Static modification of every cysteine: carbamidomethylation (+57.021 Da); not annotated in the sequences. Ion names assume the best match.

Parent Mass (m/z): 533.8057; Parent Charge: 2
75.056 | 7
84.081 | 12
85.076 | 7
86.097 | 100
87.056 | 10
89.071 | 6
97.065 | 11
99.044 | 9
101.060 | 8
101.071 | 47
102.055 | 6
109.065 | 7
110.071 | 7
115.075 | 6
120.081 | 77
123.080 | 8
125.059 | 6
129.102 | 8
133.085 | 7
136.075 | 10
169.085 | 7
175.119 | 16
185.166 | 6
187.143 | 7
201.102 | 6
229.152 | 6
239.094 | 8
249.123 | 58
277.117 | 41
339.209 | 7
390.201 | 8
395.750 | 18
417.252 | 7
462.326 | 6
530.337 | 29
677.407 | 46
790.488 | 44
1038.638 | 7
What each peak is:
y1 +R 175.119
y3 +NK 417.252
y4 +I 530.337
y5 +F 677.407
y5++ 339.209
y6 +L 790.488
y6++ 395.750
b2 +FE 277.117
b3 +L 390.201
a2 249.123
K-NH3 immonium 84.081
L/I immonium 86.097
N immonium 87.056
E immonium 102.055
F immonium 120.081
Interpretation: FELFINKR
Chance of being right: 0.99
Modifications: none
Elemental formula: C51H79N13O12
Calculated monoisotopic mass: 1065.5971 Da
Precursor error: -0.3 ppm
Explained intensity: 70%
Bonds covered: 5 of 7
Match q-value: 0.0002
Species: Chlamydomonas reinhardtii
Precursor neutral mass: 1065.597 Da
Residues the ladder does not order: F1-E2, N6-K7

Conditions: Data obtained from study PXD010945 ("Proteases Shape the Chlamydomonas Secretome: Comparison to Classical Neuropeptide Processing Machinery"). The sample was obtained from Chlamydomonas reinhardtii. Recorded for this sample: material: soluble secretome of mating gametes; extract: SDS-PAGE gel slice, tryptic digest. Digestion of the proteins employed trypsin. Spectra were acquired on Orbitrap Fusion.